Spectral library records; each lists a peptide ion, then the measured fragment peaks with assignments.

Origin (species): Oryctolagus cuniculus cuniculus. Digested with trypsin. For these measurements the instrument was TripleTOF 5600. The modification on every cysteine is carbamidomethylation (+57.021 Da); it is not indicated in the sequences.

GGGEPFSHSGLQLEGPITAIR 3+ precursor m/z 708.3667
```text
727.45  100 <y(7)>
856.49  51 <y(8)>
670.43  37 <y(6)>
969.57  31 <y(9)>
460.29  27 <y(4)>
225.10  19 <int(SH)>
110.07  18 <immonium H>
1097.62  16 <y(10)>
1154.53  16 <b(12)>
120.08  15 <immonium F>
102.05  15 <immonium E>
175.12  15 <y(1)>
854.42  15
1354.77  14 <y(13)>
187.07  14 <int(GE)>
573.37  14 <y(5)>
197.11  13
351.20  13
369.16  12
136.08  12
698.35  11
183.15  11
359.24  10 <y(3)>
838.48  10 <y(8)-H2O>
273.12  10 <a(4)>
726.36  9
1080.60  9 <y(10)-NH3>
1026.47  9 <b(11)>
613.27  9 <int(PFSHSG)>
172.07  9 <b(3)>
235.11  9
743.38  8
300.16  8 <int(LEG)>
244.09  8 <int(GGE)>
271.18  8 <y(2)-NH3>
129.10  8
895.38  8 <b(10)-H2O>
266.12  8
395.21  8 <int(HSGL)>
710.43  8 <y(7)-NH3>
332.16  7 <int(PFS)>
284.13  7
127.05  7
913.38  7 <b(10)>
301.11  7 <b(4)>
282.12  7 <int(HSG)>
383.23  7
422.24  7
217.14  7
462.24  7
441.22  7
240.13  7
201.12  7
523.26  7
499.25  6
595.26  6
912.00  6 <y(17)²⁺>
1267.71  6
115.05  6 <b(2)>
268.17  6
469.20  6
243.13  6
199.07  6
240.17  6
```
Certainty: 99%

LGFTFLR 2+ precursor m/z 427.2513
```text
740.41  100 <y(6)>
536.32  42 <y(4)>
683.39  37 <y(5)>
120.08  33 <immonium F>
435.27  19 <y(3)>
271.18  13 <y(2)-NH3>
306.14  11 <int(GFT)>
221.13  11 <int(FT-CO)>
288.20  9 <y(2)>
288.13  9
175.12  9 <y(1)>
385.26  8
722.40  7 <y(6)-H2O>
249.12  7 <int(FT)>
418.25  6 <p-H2O²⁺>
171.11  5 <b(2)>
205.09  5
233.17  5
723.38  5 <y(6)-NH3>
498.34  4
177.10  4
243.10  4
261.16  4
407.20  4
435.20  4
665.38  4 <y(5)-H2O>
211.14  3
519.31  3
368.23  3
197.13  3
666.36  3 <y(5)-NH3>
115.09  3
143.12  3 <a(2)>
183.14  3
342.20  3 <y(5)²⁺>
611.44  3
425.24  2
611.39  2
639.37  1
648.35  1
679.31  1
696.39  1
```
Certainty: 99%

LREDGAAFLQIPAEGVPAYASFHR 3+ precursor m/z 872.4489
```text
948.47  100 <y(8)>
1401.70  68 <y(13)>
1101.56  67 <b(10)>
860.43  51 <b(8)>
713.36  45 <b(7)>
1186.66  39 <a(11)>
832.44  32
514.27  26 <b(4)>
355.16  24 <int(PAEG)>
120.08  24 <immonium F>
1073.58  23
973.51  23 <b(9)>
685.35  22
136.08  20 <immonium Y>
110.07  20 <immonium H>
945.51  18 <a(9)>
298.14  18 <int(PAE)>
426.24  17
175.12  16 <y(1)>
169.10  16 <int(PA)>
780.37  16 <y(6)>
1104.54  13 <y(10)>
129.10  13
332.16  12 <int(PAY)>
1214.65  12 <b(11)>
642.31  11 <b(6)>
242.15  11 <int(LQ)>
227.10  10
851.42  10 <y(7)>
258.11  10 <int(AEG)>
1018.55  10
141.10  9 <int(PA-CO)>
571.28  9 <b(5)>
403.20  9
930.43  9
235.11  9
600.28  9 <y(5)-NH3>
233.16  8
312.16  8
240.13  8
714.38  8
554.25  8 <b(5)-NH3>
263.13  8
226.12  8
408.22  7
199.11  7
201.12  7
288.20  7
232.12  7
695.36  7 <b(7)-H2O>
515.25  7
655.30  7
638.28  7
490.23  7 <int(PAYAS)>
1244.67  7
841.41  7
239.11  7
253.10  7
597.31  7
609.29  7
942.46  7
252.14  7
229.11  7
253.17  6 <b(2)-NH3>
```
Certainty: 99%

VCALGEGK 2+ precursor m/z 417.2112
```text
574.32  100 <y(6)>
734.35  84 <y(7)>
503.28  52 <y(5)>
390.19  49 <y(4)>
129.11  49
204.13  36 <y(2)>
209.11  34
130.09  31 <y(1)-NH3>
556.32  26
110.07  26
315.16  26
117.10  26
260.11  24 <b(2)>
175.12  24
204.08  23
524.23  22
187.15  21
499.29  21
300.15  18
120.08  18
223.05  18
224.05  18
232.11  18 <a(2)>
476.29  18
443.27  17
250.12  16
333.18  16 <y(3)>
355.17  16
402.24  16
310.14  15
102.05  15 <immonium E>
337.20  15
232.07  13
367.67  13
246.18  13
133.04  13
147.11  13 <y(1)>
252.17  13
328.96  13
402.18  13
531.22  13
569.31  13
181.11  13
587.35  11
603.40  10
619.27  10
548.29  10
815.48  10
604.38  9
652.30  9
715.42  9
587.28  8
677.31  8
716.33  8 <y(7)-H2O>
717.34  8
843.40  8
956.52  8
784.40  7
720.36  5
721.34  5
742.33  5
816.45  5
912.50  5
1079.52  3
```
Certainty: 99%